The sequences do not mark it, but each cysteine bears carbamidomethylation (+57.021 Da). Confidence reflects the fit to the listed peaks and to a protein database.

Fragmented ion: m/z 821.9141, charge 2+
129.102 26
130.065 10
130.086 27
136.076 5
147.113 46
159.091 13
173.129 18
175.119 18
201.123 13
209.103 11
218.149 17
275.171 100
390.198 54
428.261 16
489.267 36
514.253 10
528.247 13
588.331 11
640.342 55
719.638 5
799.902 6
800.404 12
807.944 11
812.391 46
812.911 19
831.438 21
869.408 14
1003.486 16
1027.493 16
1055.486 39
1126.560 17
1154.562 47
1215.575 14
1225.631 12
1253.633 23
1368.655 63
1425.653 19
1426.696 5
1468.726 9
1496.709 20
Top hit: TVARPDGDGWVVDGAK
Confidence: 99%
Mods: none; Chemical formula: C71H111N21O24; Precursor mass error: +1.6 ppm; Matched intensity: 88%; Cleavages seen: 11 of 15; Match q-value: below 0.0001; Species: Frankia alni; Measured neutral mass: 1641.814 Da; Order not fixed by the main ion series: T1-V2, A3-R4, P5-D6, G7-D8
Peak annotations: 147.113 -> y1, 218.149 -> y2, 275.171 -> y3, 390.198 -> y4, 489.267 -> y5, 588.331 -> y6, 831.438 -> y8, 1003.486 -> y10, 1215.575 -> y12, 201.123 -> b2, 428.261 -> b4, 640.342 -> b6, 812.391 -> b8, 869.408 -> b9, 1055.486 -> b10, 528.247 -> b10++, 1154.562 -> b11, 1253.633 -> b12, 1368.655 -> b13, 1496.709 -> b15, 129.102 -> y1-H2O, 130.086 -> y1-NH3, 173.129 -> a2, 1027.493 -> a10, 1126.560 -> a11, 1225.631 -> a12, 1468.726 -> a15, 812.911 -> precursor-H2O++, 159.091 -> immonium W

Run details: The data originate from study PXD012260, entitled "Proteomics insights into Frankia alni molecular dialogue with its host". The biological source of the sample is Frankia alni ACN14a. The proteins had been digested by trypsin. Instrument: Q Exactive.